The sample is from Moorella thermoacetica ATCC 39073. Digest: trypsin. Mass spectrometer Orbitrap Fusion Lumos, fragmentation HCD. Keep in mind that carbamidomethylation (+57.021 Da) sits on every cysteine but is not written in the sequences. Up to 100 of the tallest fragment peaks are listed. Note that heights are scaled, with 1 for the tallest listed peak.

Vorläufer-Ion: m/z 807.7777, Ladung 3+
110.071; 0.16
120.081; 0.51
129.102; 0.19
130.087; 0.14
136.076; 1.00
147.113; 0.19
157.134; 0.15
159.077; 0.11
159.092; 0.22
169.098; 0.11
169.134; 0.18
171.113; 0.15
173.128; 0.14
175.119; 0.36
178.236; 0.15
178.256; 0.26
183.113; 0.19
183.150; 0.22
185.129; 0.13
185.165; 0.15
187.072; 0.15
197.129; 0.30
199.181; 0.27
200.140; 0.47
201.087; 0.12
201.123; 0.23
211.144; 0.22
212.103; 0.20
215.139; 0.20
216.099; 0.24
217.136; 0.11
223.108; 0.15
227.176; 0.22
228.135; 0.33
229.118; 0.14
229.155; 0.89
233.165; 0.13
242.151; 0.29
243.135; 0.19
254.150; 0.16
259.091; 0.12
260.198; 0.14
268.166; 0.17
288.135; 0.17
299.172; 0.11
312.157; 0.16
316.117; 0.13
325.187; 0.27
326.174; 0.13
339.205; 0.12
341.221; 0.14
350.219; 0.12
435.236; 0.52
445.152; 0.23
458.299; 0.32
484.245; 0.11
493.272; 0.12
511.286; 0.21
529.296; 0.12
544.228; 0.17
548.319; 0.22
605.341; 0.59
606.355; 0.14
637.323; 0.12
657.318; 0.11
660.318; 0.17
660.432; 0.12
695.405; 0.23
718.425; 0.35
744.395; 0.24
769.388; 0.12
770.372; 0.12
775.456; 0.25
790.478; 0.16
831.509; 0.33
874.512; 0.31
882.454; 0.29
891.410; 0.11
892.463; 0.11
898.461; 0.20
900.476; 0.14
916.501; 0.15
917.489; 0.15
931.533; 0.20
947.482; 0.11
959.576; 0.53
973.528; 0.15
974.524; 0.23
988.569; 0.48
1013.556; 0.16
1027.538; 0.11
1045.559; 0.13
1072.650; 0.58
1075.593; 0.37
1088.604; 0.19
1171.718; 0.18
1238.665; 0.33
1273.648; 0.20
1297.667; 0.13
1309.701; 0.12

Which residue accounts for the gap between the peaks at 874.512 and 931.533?
The interval measures 57.021 and matches glycine (G), residue mass 57.021.

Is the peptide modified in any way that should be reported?
Nope.

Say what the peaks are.
147.113 y1, 260.198 y2, 660.432 y6, 775.456 y7, 874.512 y8, 931.533 y9, 988.569 y10, 1075.593 y11, 1238.665 y12, 1309.701 y13, 228.135 b2, 900.476 b8, 1013.556 b9, 129.102 y1-H2O, 130.087 y1-NH3, 529.296 y11-H2O²⁺, 917.489 y18-NH3²⁺, 1088.604 y21-H2O²⁺, 312.157 b3-NH3, 769.388 b7-H2O, 770.372 b7-NH3, 882.454 b8-H2O, 200.140 a2, 136.076 imm. Y

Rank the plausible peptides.
NLTELESILVAYSGGVDSSLLLK
Reliability: near certain

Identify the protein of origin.
NH(3)-dependent NAD(+) synthetase (Moth_2511, Q2RFJ6), residues 16 to 38; the same sequence is also encoded elsewhere (other genes: 2).

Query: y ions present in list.
y1, y2, y6, y7, y8, y9, y10, y11, y12 and y13.

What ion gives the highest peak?
At m/z 136.076 the ion is imm. Y, which denotes the immonium ion of tyrosine.